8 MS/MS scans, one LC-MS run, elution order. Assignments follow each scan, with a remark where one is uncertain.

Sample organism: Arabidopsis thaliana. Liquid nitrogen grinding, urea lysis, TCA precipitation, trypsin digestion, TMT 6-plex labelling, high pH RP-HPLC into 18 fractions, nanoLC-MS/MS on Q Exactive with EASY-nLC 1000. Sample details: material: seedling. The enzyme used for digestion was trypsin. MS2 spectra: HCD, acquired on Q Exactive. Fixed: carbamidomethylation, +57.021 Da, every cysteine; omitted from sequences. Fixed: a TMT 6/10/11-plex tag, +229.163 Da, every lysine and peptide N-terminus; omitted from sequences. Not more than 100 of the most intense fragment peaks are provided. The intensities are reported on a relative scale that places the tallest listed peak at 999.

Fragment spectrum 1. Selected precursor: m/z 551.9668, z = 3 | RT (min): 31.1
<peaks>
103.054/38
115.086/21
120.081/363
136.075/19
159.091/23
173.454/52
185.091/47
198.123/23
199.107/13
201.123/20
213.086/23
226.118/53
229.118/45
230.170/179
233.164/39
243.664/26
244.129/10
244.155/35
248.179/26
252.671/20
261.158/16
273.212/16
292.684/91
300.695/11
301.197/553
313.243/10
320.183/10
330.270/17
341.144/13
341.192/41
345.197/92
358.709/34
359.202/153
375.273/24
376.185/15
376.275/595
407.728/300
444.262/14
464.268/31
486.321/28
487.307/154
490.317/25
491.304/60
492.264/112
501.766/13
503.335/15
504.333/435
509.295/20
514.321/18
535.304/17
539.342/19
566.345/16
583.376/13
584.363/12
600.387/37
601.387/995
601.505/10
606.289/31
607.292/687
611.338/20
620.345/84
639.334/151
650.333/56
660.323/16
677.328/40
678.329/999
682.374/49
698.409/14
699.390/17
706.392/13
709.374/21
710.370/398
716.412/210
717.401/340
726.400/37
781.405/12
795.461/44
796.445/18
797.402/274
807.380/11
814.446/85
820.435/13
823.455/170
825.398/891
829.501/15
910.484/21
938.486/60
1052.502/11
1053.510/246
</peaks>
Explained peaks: 376.275 -> y1, 504.333 -> y2, 252.671 -> y2 2+, 601.387 -> y3, 301.197 -> y3 2+, 716.412 -> y4, 358.709 -> y4 2+, 829.501 -> y5, 345.197 -> b1, 492.264 -> b2, 607.292 -> b3, 678.329 -> b4, 825.398 -> b5, 938.486 -> b6, 1053.510 -> b7, 486.321 -> y2-H2O, 487.307 -> y2-NH3, 244.155 -> y2-NH3 2+, 583.376 -> y3-H2O, 584.363 -> y3-NH3, 292.684 -> y3-NH3 2+, 698.409 -> y4-H2O, 699.390 -> y4-NH3, 660.323 -> b4-H2O, 807.380 -> b5-H2O, 464.268 -> a2, 650.333 -> a4, 797.402 -> a5, 910.484 -> a6, 185.091 -> DP-CO internal, 198.123 -> PQ-CO internal, 201.123 -> ID-CO internal, 213.086 -> DP internal, 226.118 -> PQ internal, 229.118 -> ID internal, 233.164 -> FI-CO internal, 261.158 -> FI internal, 341.144 -> DPQ internal, 376.185 -> FID internal, 120.081 -> immonium F, 230.170 -> cleaved tag
Suggested sequence: DFDAFIDPQK (firm)
Theoretical neutral mass: 1652.8816 Da; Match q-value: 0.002

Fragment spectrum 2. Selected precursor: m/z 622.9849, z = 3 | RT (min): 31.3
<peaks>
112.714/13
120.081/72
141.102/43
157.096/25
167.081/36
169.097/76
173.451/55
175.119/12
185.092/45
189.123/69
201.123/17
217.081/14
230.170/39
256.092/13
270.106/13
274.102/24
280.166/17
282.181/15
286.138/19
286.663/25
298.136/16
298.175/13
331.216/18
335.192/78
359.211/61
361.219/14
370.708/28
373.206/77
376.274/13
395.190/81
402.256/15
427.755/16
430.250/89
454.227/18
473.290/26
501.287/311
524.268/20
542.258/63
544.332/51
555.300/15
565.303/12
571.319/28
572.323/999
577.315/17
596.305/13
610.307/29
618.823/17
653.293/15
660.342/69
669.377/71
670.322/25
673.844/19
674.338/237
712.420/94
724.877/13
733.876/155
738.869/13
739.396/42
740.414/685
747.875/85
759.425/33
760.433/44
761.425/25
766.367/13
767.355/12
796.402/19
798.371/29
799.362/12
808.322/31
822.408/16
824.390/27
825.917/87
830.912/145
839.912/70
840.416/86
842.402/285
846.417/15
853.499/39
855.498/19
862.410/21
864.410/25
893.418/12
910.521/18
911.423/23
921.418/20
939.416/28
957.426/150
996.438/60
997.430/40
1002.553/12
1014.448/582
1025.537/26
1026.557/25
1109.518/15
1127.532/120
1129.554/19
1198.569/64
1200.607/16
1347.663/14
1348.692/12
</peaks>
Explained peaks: none
Suggested sequence: unidentified

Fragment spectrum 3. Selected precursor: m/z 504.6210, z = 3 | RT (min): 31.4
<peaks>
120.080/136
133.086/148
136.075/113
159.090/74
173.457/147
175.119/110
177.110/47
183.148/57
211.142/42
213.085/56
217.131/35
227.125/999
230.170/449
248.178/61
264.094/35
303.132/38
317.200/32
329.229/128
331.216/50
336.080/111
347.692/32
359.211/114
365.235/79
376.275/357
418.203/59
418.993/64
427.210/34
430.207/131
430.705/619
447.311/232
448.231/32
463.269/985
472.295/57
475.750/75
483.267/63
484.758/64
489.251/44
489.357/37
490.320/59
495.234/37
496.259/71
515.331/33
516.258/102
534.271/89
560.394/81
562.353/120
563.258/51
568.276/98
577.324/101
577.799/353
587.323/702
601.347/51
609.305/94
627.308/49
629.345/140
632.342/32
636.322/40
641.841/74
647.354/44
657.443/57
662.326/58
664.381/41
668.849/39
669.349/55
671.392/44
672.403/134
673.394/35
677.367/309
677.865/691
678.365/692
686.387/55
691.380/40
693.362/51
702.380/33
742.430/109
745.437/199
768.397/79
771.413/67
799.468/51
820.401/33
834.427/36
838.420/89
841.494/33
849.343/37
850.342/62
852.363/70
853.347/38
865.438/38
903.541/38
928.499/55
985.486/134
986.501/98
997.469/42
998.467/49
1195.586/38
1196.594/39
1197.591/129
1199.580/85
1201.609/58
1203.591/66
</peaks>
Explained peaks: 376.275 -> y1, 562.353 -> y2, 463.269 -> y5 2+, 577.324 -> y7 2+, 359.211 -> b1, 472.295 -> b2, 587.323 -> b3, 686.387 -> b4, 799.468 -> b5, 331.216 -> a1, 159.090 -> immonium W, 230.170 -> cleaved tag
Suggested sequence: EIDVIEWK with a sodium ion in place of a proton (+21.982 Da); the site is not settled (good)

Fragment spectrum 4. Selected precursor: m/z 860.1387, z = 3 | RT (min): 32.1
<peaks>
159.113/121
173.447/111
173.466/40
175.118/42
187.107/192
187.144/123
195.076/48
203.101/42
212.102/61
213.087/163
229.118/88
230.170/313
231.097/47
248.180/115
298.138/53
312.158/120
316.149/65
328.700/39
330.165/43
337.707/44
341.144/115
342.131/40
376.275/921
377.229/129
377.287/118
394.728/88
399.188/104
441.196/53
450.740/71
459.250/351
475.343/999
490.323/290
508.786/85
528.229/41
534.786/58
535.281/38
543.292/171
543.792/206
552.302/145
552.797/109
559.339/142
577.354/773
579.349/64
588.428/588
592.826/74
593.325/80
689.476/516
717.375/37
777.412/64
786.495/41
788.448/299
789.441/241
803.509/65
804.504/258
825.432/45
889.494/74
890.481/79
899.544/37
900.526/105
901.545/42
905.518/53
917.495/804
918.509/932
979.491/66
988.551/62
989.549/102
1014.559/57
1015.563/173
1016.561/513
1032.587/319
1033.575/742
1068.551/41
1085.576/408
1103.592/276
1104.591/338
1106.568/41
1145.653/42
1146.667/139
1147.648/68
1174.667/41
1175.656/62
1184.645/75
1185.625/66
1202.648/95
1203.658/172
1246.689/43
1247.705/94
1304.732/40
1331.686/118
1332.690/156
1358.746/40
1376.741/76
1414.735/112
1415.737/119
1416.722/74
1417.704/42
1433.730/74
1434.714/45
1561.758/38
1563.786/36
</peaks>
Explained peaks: 376.275 -> y1, 475.343 -> y2, 588.428 -> y3, 689.476 -> y4, 804.504 -> y5, 1033.575 -> y8, 1146.667 -> y9, 1247.705 -> y10, 1376.741 -> y11, 490.323 -> b2, 577.354 -> b3, 788.448 -> b5, 917.495 -> b6, 1016.561 -> b7, 1103.592 -> b8, 1202.648 -> b9, 1331.686 -> b10, 786.495 -> y5-H2O, 900.526 -> y7-H2O, 1015.563 -> y8-H2O, 1358.746 -> y11-H2O, 559.339 -> b3-H2O, 1085.576 -> b8-H2O, 1184.645 -> b9-H2O, 1185.625 -> b9-NH3, 1414.735 -> b11-H2O, 1415.737 -> b11-NH3, 889.494 -> a6, 1174.667 -> a9, 159.113 -> VS-CO internal, 187.107 -> VS internal, 203.101 -> ET-CO internal, 212.102 -> PN internal, 213.087 -> ET-H2O internal, 229.118 -> EV internal, 231.097 -> ET internal, 298.138 -> EVS-H2O internal, 312.158 -> VET-H2O internal, 316.149 -> EVS internal, 330.165 -> VET internal, 341.144 -> PNE internal, 230.170 -> cleaved tag, 1104.591 -> b8 M+1, 1332.690 -> b10 M+1
Suggested sequence: FISPNEVSVETIDGGN[+0.9840]TIVK (good)
Theoretical neutral mass: 2577.3943 Da; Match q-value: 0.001

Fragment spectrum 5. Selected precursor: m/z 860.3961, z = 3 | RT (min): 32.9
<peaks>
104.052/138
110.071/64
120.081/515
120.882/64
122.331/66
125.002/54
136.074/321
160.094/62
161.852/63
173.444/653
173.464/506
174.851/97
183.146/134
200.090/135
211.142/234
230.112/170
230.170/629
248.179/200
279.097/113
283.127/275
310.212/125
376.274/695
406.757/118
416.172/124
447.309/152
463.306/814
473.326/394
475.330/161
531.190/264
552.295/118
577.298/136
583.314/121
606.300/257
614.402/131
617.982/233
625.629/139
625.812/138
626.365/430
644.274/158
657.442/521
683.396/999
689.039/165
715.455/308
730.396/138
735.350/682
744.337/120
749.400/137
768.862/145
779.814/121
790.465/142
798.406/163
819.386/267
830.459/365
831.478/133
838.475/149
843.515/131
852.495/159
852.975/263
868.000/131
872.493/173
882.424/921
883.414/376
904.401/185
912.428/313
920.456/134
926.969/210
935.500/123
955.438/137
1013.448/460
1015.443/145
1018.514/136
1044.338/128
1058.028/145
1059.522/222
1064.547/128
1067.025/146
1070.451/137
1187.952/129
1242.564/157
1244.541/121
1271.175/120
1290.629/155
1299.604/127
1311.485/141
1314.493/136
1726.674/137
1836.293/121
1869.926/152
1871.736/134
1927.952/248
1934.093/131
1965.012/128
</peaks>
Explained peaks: 376.274 -> y1, 463.306 -> y2, 626.365 -> y3, 683.396 -> y4, 830.459 -> y5, 1059.522 -> y7, 606.300 -> b3, 735.350 -> b4, 882.424 -> b5, 1013.448 -> b6, 1242.564 -> b8, 104.052 -> immonium M, 120.081 -> immonium F, 136.074 -> immonium Y, 230.170 -> cleaved tag
Suggested sequence: FNDEFMTQYDNN[+0.9840]FGYSK (tentative) or FNDEFMTQYDN[+0.9840]NFGYSK (speculative)

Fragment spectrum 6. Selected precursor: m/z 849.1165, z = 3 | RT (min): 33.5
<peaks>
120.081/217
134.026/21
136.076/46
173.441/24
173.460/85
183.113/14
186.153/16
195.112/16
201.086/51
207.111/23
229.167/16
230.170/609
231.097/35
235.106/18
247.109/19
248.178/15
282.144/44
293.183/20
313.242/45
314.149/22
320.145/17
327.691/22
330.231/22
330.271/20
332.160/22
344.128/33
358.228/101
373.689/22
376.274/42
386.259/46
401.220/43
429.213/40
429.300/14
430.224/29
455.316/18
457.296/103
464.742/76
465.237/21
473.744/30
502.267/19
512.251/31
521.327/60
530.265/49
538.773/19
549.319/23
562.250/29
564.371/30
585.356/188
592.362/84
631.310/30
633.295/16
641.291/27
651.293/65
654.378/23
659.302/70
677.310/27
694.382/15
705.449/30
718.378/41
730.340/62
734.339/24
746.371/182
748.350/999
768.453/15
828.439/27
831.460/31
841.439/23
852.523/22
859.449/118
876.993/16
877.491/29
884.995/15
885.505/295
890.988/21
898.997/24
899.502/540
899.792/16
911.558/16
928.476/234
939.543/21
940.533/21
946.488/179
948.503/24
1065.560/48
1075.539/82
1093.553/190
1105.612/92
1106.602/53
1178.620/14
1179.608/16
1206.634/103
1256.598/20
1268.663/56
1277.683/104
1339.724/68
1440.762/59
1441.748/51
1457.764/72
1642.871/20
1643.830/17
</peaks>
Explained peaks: 320.145 -> y3, 651.293 -> y6, 748.350 -> y7, 1105.612 -> y8, 1268.663 -> y9, 1339.724 -> y10, 358.228 -> b1, 457.296 -> b2, 746.371 -> b4, 859.449 -> b5, 946.488 -> b6, 1093.553 -> b7, 1206.634 -> b8, 1277.683 -> b9, 899.502 -> b11 2+, 201.086 -> y2-H2O, 633.295 -> y6-H2O, 730.340 -> y7-H2O, 718.378 -> y11-NH3 2+, 841.439 -> b5-H2O, 928.476 -> b6-H2O, 1075.539 -> b7-H2O, 890.988 -> b11-NH3 2+, 330.231 -> a1, 429.300 -> a2, 831.460 -> a5, 1065.560 -> a7, 195.112 -> PP internal, 207.111 -> SF-CO internal, 231.097 -> TE internal, 235.106 -> SF internal, 282.144 -> PPS internal, 314.149 -> PSF-H2O internal, 332.160 -> PSF internal, 429.213 -> PPSF internal, 455.316 -> KP internal, 521.327 -> YK internal, 562.250 -> PSFTE internal, 592.362 -> AYK internal, 659.302 -> PPSFTE internal, 705.449 -> IAYK internal, 120.081 -> immonium F, 136.076 -> immonium Y, 230.170 -> cleaved tag
Suggested sequence: QVQ[+0.9840]CISFIAYKPPSFTEA (firm)
Theoretical neutral mass: 2544.3340 Da; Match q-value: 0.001

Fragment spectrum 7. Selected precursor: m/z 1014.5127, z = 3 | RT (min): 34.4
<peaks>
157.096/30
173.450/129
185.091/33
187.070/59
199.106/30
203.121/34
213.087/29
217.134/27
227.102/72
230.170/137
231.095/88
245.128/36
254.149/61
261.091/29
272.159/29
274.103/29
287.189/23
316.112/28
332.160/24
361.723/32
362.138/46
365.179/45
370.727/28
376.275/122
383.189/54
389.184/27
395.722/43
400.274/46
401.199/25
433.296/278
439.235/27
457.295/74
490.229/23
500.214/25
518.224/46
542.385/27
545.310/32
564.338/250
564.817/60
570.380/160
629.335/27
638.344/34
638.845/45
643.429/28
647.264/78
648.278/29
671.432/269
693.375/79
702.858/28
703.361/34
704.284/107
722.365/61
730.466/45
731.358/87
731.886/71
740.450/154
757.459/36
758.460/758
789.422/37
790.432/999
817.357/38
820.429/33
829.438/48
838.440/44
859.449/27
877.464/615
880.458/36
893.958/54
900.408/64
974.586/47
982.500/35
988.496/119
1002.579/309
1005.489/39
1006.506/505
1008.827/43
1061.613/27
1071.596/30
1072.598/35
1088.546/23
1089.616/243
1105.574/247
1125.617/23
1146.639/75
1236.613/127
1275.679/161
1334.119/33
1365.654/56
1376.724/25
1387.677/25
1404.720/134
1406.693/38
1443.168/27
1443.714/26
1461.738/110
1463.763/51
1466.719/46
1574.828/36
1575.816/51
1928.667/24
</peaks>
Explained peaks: 376.275 -> y1, 433.296 -> y2, 564.338 -> y3, 693.375 -> y4, 790.432 -> y5, 395.722 -> y5 2+, 877.464 -> y6, 439.235 -> y6 2+, 1006.506 -> y7, 1105.574 -> y8, 1236.613 -> y9, 1365.654 -> y10, 1466.719 -> y11, 287.189 -> b1, 400.274 -> b2, 457.295 -> b3, 570.380 -> b4, 671.432 -> b5, 758.460 -> b6, 1002.579 -> b8, 1089.616 -> b9, 1146.639 -> b10, 1275.679 -> b11, 1404.720 -> b12, 1461.738 -> b13, 1574.828 -> b14, 859.449 -> y6-H2O, 988.496 -> y7-H2O, 1088.546 -> y8-NH3, 740.450 -> b6-H2O, 1071.596 -> b9-H2O, 1443.714 -> b13-H2O, 542.385 -> a4, 643.429 -> a5, 730.466 -> a6, 974.586 -> a8, 1061.613 -> a9, 1376.724 -> a12, 157.096 -> SP-CO internal, 185.091 -> SP internal, 187.070 -> GE internal, 199.106 -> PE-CO internal, 213.087 -> TE-H2O internal, 217.134 -> PF-CO internal, 227.102 -> PE internal, 231.095 -> TE internal, 245.128 -> PF internal, 254.149 -> GLT-H2O internal, 261.091 -> EM internal, 272.159 -> GLT internal, 274.103 -> SGE internal, 316.112 -> GEE internal, 332.160 -> SPF internal, 362.138 -> TEM internal, 389.184 -> PFSG internal, 401.199 -> EGLT internal, 518.224 -> PFSGE internal, 647.264 -> PFSGEE internal, 230.170 -> cleaved tag, 1072.598 -> b9-H2O M+1
Suggested sequence: GLGLTSPFSGEEGLTEMVESPEMGK at M+1 (firm)
Theoretical neutral mass: 3039.5186 Da; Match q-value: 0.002

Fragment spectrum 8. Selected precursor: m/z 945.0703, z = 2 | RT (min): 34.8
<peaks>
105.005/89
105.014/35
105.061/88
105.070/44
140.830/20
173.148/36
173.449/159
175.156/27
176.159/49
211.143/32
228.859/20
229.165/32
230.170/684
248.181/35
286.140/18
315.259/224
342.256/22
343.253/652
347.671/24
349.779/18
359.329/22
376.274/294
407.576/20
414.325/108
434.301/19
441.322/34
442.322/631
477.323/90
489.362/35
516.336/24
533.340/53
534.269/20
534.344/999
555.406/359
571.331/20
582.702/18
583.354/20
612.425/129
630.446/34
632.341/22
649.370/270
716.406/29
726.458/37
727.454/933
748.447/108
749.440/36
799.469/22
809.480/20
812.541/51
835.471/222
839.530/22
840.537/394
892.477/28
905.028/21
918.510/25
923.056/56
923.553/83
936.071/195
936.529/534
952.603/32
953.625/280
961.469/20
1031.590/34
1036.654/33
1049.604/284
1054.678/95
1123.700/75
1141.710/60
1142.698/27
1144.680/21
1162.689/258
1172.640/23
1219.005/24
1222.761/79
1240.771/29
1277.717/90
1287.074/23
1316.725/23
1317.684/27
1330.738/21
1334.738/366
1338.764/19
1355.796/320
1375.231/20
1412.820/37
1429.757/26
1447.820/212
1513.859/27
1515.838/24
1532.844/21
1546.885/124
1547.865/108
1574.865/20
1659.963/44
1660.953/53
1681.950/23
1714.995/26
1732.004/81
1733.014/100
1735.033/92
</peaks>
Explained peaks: 376.274 -> y1, 477.323 -> y2, 534.344 -> y3, 649.370 -> y4, 748.447 -> y5, 835.471 -> y6, 936.529 -> y7, 1049.604 -> y8, 1162.689 -> y9, 1277.717 -> y10, 1334.738 -> y11, 1447.820 -> y12, 1546.885 -> y13, 343.253 -> b1, 442.322 -> b2, 555.406 -> b3, 612.425 -> b4, 727.454 -> b5, 840.537 -> b6, 953.625 -> b7, 1054.678 -> b8, 1141.710 -> b9, 1240.771 -> b10, 1355.796 -> b11, 1412.820 -> b12, 1513.859 -> b13, 516.336 -> y3-H2O, 632.341 -> y4-NH3, 918.510 -> y7-H2O, 1031.590 -> y8-H2O, 1144.680 -> y9-H2O, 1316.725 -> y11-H2O, 1036.654 -> b8-H2O, 1123.700 -> b9-H2O, 1222.761 -> b10-H2O, 1338.764 -> b11-NH3, 315.259 -> a1, 414.325 -> a2, 812.541 -> a6, 936.071 -> precursor-H2O 2+, 286.140 -> LGD internal, 230.170 -> cleaved tag
Suggested sequence: LVLGDIITSVN[+0.9840]GTK (firm)
Theoretical neutral mass: 1888.1287 Da; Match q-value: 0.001